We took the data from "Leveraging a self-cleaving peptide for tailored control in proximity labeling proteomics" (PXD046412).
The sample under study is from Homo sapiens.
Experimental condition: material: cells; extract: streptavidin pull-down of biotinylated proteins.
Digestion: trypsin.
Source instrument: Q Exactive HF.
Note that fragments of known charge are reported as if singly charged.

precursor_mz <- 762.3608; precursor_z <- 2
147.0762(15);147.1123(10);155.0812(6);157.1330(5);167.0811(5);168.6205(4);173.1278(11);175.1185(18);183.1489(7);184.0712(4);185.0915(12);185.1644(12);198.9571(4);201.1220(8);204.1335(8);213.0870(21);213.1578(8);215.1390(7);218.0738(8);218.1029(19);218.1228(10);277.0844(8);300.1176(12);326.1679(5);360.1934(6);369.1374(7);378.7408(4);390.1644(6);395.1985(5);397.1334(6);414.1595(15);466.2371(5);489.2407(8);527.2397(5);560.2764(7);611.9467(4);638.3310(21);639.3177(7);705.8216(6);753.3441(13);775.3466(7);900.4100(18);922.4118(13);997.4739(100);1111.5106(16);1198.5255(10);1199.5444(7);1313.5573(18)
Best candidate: IPDSNPFDATAGYR
Certainty: near certain, 99%
Other contenders: none found
Mods: none | Formula: C67H98N18O23 | Theoretical neutral mass: 1522.7052 Da | Backbone bonds with an ion: 11 of 13 | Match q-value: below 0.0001 | Taxon: Homo sapiens
Assignments:
y9 997.4739
internal PD 213.0870
y6 638.3310
y8 900.4100
y12 1313.5573
y1 175.1185
y10 1111.5106
internal PDSN 414.1595
y7 753.3441
internal PD-CO 185.0915
internal PDS 300.1176
y11 1198.5255
a2 183.1489
y13++ 705.8216
b3 326.1679
y4 466.2371
b5 527.2397
y3 395.1985